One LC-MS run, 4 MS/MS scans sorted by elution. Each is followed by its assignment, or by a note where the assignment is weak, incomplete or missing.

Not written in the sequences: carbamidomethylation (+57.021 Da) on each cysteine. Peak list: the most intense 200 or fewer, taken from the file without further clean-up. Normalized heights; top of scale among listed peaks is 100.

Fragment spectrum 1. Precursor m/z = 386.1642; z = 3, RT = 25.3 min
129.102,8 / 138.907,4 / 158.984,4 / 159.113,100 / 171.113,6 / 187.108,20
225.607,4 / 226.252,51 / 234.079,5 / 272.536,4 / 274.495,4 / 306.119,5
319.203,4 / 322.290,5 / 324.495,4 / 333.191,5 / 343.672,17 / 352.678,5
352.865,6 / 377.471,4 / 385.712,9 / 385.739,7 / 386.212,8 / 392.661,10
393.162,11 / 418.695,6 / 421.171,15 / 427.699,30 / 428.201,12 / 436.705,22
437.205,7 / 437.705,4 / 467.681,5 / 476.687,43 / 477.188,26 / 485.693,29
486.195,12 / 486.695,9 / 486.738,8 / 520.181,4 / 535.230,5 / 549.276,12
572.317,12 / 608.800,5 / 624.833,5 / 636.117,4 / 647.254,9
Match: SVEGHS(ph)FTGR
Reliability: 90%
Competing matches: SVEGHSFT(ph)GR, probability 5%
Same sequence; the site is what is uncertain.
Matched intensity: 58% | Precursor neutral mass: 1155.471 Da
Explained peaks, taking the likeliest candidate:
mz,ion
159.113,a2
187.108,b2
333.191,y3
343.672,y6-H3PO4++
392.661,y6++
421.171,y7++
436.705,y8-H3PO4++
437.205,y8-H3PO4++ M+1
437.705,y8-H3PO4++ M+2
476.687,y8-H2O++
477.188,y8-H2O++ M+1
485.693,y8++
486.195,y8++ M+1
486.695,y8++ M+2
535.230,y9++
549.276,y5-H3PO4
647.254,y5

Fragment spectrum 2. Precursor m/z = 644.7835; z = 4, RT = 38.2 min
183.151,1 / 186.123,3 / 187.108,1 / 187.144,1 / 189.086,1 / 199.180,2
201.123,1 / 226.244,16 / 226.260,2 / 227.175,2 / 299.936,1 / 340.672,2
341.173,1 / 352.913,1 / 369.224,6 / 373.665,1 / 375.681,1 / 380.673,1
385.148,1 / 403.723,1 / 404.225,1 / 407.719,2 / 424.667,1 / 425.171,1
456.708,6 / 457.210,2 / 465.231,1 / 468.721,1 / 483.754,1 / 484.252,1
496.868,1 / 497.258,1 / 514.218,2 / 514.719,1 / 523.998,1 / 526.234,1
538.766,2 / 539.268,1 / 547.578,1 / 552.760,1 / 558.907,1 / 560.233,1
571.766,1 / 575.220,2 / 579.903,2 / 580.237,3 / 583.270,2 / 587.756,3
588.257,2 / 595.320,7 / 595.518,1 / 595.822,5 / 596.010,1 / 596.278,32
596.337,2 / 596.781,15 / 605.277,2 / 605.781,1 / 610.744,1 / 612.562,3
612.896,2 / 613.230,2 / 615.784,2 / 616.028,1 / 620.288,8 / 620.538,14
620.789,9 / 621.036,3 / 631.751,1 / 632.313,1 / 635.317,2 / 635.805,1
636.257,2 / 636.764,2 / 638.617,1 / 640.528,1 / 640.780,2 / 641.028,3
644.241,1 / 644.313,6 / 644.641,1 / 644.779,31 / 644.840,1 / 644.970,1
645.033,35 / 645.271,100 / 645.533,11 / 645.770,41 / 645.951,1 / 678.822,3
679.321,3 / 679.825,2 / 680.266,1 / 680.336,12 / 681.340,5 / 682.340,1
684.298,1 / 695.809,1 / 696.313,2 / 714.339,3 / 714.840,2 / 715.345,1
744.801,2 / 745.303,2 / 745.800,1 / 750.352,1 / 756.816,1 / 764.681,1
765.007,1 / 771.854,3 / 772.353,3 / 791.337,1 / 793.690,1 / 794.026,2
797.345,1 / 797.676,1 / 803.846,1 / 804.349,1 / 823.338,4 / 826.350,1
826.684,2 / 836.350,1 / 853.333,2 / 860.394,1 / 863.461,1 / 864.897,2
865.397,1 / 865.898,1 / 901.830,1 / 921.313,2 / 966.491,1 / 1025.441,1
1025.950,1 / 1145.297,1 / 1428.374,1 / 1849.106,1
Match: VSNKS(ph)HDWDASSSETGKPSFSSR
Reliability: 85%
Matched intensity: 33% | Precursor neutral mass: 2575.105 Da
Explained peaks:
mz,ion
187.108,b2
340.672,y6++
341.173,y6++ M+1
375.681,b7-H3PO4++
424.667,b7++
425.171,b7++ M+1
468.721,b8-H3PO4++
483.754,y9++
484.252,y9++ M+1
526.234,b9-H3PO4++
575.220,b9++
583.270,y11-NH3++
610.744,b10++
620.288,precursor-H3PO4++++
620.538,precursor-H3PO4++++ M+1
620.789,precursor-H3PO4++++ M+2
621.036,precursor-H3PO4++++ M+3
640.528,precursor-NH3++++
640.780,precursor-NH3++++ M+1
641.028,precursor-NH3++++ M+2
644.779,precursor++++
645.033,precursor++++ M+1
678.822,y13++
679.321,y13++ M+1
679.825,y13++ M+2
680.336,y6
681.340,y6 M+1
682.340,y6 M+2
714.339,y14++
714.840,y14++ M+1
715.345,y14++ M+2
750.352,b7-H3PO4
756.816,b14-H3PO4++
771.854,y15++
772.353,y15++ M+1
797.345,y21+++
797.676,y21+++ M+1
826.350,y22+++
826.684,y22+++ M+1
864.897,y16++
865.397,y16++ M+1
865.898,y16++ M+2
966.491,y9
1025.441,y19-H3PO4++
1025.950,y19-H3PO4++ M+1

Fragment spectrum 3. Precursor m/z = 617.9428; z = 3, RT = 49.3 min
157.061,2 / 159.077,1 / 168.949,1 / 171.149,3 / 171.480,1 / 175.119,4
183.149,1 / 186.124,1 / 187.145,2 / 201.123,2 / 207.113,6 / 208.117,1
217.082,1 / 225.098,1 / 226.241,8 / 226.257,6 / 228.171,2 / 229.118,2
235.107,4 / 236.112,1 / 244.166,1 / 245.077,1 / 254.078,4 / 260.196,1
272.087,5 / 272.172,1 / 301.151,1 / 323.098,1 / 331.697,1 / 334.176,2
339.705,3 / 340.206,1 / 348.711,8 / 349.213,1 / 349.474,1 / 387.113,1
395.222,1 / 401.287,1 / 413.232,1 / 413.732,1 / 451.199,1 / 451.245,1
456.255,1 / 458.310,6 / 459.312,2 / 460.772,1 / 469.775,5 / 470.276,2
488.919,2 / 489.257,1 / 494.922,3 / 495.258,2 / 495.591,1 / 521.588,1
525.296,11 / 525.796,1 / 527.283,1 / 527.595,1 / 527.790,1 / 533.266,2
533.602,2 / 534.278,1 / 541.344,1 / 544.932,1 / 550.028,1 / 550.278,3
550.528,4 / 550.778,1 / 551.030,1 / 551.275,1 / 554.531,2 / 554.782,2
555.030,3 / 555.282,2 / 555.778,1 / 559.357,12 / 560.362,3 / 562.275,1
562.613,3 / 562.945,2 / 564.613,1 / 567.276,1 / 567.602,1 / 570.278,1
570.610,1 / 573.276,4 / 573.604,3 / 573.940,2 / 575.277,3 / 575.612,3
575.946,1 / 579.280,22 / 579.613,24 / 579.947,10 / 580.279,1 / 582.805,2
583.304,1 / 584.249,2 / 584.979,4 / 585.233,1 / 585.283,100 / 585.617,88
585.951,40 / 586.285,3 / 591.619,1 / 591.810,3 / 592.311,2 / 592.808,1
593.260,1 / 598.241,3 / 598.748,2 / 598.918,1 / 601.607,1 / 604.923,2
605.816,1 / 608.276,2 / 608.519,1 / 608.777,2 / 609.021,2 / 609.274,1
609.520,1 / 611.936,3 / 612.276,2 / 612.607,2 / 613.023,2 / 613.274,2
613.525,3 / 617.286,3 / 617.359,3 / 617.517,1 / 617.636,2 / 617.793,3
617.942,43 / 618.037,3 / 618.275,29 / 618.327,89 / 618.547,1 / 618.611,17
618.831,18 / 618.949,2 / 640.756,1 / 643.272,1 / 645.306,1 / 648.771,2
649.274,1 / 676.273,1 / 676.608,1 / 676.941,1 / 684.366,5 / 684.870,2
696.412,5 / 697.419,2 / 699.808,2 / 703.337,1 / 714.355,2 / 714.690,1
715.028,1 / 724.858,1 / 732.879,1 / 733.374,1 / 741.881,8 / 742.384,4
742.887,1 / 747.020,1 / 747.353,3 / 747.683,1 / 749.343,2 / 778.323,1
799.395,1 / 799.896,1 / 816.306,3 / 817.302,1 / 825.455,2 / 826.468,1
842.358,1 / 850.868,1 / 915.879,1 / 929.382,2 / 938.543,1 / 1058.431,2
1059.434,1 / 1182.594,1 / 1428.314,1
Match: SS(ph)DDGKEDIEHTGILR
Reliability: 55%
Competing matches: S(ph)SDDGKEDIEHTGILR, probability 40%
Same sequence; the site is what is uncertain.
Precursor neutral mass: 1850.807 Da
Explained peaks, taking the likeliest candidate:
mz,ion
157.061,b2-H3PO4
159.077,internal TG
175.119,y1
186.124,internal GK
201.123,internal DI-CO
217.082,internal ED-CO
229.118,internal DI
245.077,internal ED
272.087,b3-H3PO4
301.151,internal DGK
339.705,y6-H2O++
340.206,y6-H2O++ M+1
348.711,y6++
349.213,y6++ M+1
387.113,b4-H3PO4
401.287,y3
413.232,y7++
413.732,y7++ M+1
458.310,y4
459.312,y4 M+1
460.772,y8-H2O++
469.775,y8++
470.276,y8++ M+1
494.922,y13+++
495.258,y13+++ M+1
495.591,y13+++ M+2
527.283,y9++
533.266,y14+++
533.602,y14+++ M+1
541.344,y5-H2O
559.357,y5
560.362,y5 M+1
582.805,y10-H2O++
583.304,y10-H2O++ M+1
585.283,precursor-H3PO4+++
585.617,precursor-H3PO4+++ M+1
585.951,precursor-H3PO4+++ M+2
586.285,precursor-H3PO4+++ M+3
591.810,y10++
592.311,y10++ M+1
592.808,y10++ M+2
598.241,b11-H3PO4++
598.748,b11-H3PO4++ M+1
611.936,precursor-H2O+++
612.276,precursor-H2O+++ M+1
612.607,precursor-H2O+++ M+2
617.942,precursor+++
618.275,precursor+++ M+1
618.611,precursor+++ M+2
618.949,precursor+++ M+3
648.771,b12-H3PO4++
649.274,b12-H3PO4++ M+1
684.366,y12++
684.870,y12++ M+1
696.412,y6
697.419,y6 M+1
732.879,y13-H2O++
733.374,y13-NH3++
741.881,y13++
742.384,y13++ M+1
742.887,y13++ M+2
799.395,y14++
799.896,y14++ M+1
816.306,b8-H3PO4
825.455,y7
929.382,b9-H3PO4
938.543,y8
1058.431,b10-H3PO4
1059.434,b10-H3PO4 M+1

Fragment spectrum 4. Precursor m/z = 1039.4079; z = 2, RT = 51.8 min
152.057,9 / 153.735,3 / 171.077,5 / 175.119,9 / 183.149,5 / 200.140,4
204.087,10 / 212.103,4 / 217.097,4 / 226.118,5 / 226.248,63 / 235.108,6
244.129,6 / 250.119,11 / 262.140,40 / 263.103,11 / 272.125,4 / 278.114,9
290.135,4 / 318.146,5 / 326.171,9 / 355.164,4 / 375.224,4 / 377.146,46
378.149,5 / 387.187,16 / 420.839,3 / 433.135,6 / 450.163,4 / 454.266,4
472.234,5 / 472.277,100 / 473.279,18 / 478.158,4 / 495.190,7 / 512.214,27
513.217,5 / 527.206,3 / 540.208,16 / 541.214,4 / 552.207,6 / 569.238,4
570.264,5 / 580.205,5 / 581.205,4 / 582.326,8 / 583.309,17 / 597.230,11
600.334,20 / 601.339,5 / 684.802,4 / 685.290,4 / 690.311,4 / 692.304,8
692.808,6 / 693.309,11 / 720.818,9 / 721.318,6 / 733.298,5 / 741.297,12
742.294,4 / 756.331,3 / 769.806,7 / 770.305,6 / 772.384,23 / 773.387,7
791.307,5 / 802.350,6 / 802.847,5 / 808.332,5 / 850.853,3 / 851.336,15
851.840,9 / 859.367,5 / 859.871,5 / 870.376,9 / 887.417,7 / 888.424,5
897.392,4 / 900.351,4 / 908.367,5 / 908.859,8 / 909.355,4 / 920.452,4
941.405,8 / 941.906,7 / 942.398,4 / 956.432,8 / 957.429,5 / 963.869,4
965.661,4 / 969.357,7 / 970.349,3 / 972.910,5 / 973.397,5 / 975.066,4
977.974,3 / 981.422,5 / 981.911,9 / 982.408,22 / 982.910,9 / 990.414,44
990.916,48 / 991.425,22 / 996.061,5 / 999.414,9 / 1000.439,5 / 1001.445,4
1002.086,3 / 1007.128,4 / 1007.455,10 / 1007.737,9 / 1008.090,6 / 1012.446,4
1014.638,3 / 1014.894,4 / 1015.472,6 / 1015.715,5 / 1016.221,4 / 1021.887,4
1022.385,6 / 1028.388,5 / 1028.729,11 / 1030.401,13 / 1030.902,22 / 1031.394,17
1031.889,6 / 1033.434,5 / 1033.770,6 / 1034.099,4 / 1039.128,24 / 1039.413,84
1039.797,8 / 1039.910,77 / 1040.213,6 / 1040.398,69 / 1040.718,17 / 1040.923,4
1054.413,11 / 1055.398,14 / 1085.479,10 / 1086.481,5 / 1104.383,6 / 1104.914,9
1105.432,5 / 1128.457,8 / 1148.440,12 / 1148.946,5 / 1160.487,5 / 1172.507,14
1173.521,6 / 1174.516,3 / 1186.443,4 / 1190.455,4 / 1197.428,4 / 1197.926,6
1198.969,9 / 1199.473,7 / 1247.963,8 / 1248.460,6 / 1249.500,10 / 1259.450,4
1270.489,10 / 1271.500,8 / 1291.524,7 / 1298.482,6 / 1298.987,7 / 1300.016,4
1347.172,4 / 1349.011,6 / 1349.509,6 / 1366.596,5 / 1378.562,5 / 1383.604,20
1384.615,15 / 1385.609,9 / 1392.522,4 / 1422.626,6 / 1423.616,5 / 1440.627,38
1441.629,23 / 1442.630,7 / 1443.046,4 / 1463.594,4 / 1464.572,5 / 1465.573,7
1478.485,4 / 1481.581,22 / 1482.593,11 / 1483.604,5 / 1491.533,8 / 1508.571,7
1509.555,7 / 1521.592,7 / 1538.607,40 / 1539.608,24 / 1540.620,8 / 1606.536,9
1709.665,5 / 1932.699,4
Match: FDNYGPNSES(ph)DGDQPIDK
Reliability: 95%
Matched intensity: 60% | Precursor neutral mass: 2076.801 Da
Explained peaks:
mz,ion
212.103,internal PN
226.118,internal QP
235.108,a2
244.129,y2-H2O
250.119,internal NY-CO
262.140,y2
263.103,b2
278.114,internal NY
318.146,internal YGP
326.171,internal PID
375.224,y3
377.146,b3
378.149,b3 M+1
450.163,internal DNYG
454.266,y4-H2O
472.277,y4
473.279,y4 M+1
512.214,a4
513.217,a4 M+1
540.208,b4
541.214,b4 M+1
569.238,a5
580.205,b5-NH3
582.326,y5-H2O
583.309,y5-NH3
597.230,b5
600.334,y5
601.339,y5 M+1
692.304,y13-H3PO4++
692.808,y13-H3PO4++ M+1
720.818,y14-H3PO4++
721.318,y14-H3PO4++ M+1
741.297,y13++
769.806,y14++
770.305,y14++ M+1
772.384,y7
773.387,y7 M+1
791.307,b7-NH3
802.350,y15-H3PO4++
802.847,y15-H3PO4++ M+1
808.332,b7
851.336,y15++
851.840,y15++ M+1
859.367,y16-H3PO4++
859.871,y16-H3PO4++ M+1
870.376,y8-NH3
887.417,y8
888.424,y8 M+1
908.367,y16++
956.432,y9-H3PO4
957.429,y9-H3PO4 M+1
990.414,precursor-H3PO4++
990.916,precursor-H3PO4++ M+1
991.425,precursor-H3PO4++ M+2
1030.401,precursor-H2O++
1030.902,precursor-NH3++
1031.394,precursor-NH3++ M+1
1031.889,precursor-NH3++ M+2
1039.413,precursor++
1039.910,precursor++ M+1
1054.413,y9
1085.479,y10-H3PO4
1086.481,y10-H3PO4 M+1
1172.507,y11-H3PO4
1270.489,y11
1271.500,y11 M+1
1383.604,y13-H3PO4
1384.615,y13-H3PO4 M+1
1385.609,y13-H3PO4 M+2
1440.627,y14-H3PO4
1441.629,y14-H3PO4 M+1
1442.630,y14-H3PO4 M+2
1464.572,y13-NH3
1465.573,y13-NH3 M+1
1478.485,b13
1481.581,y13
1482.593,y13 M+1
1483.604,y13 M+2
1508.571,b14-H3PO4
1521.592,y14-NH3
1538.607,y14
1539.608,y14 M+1
1540.620,y14 M+2
1606.536,b14

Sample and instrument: The material is from Arabidopsis thaliana. Sample details: strain: Col-0; genotype: wild type; material: root; treatment: abscisic acid (ABA); dose: 50 µM; time: 0 min; extract: phosphopeptide enrichment (HAMMOC). Proteolysis: trypsin. The peptide ions were fragmented by HCD; the mass spectrometer was Q Exactive.